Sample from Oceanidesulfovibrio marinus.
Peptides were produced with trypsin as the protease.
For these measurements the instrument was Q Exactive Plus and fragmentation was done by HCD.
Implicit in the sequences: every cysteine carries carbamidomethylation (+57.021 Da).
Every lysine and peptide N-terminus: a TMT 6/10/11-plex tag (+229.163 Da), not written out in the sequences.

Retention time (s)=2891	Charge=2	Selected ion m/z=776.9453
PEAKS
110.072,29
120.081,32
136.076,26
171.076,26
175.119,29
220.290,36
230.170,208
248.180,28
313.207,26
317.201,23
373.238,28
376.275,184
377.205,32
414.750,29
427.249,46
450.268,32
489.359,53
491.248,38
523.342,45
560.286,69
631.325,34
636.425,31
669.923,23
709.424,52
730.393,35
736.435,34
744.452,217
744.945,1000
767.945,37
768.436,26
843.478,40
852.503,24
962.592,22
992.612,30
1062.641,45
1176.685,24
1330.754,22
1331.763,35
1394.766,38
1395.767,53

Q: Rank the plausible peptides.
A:
1. M(+15.99)NPISEFIK (0.99)

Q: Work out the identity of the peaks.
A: Imm-F (120.081), cleaved tag (230.170), y1 (376.275), b1 (377.205), b2-CH4SO (427.249), y2 (489.359), b2 (491.248), y3 (636.425), p-CH4SO++ (744.945), p-H2O++ (767.945), p-NH3++ (768.436), y5 (852.503), y7 (1062.641), y8 (1176.685)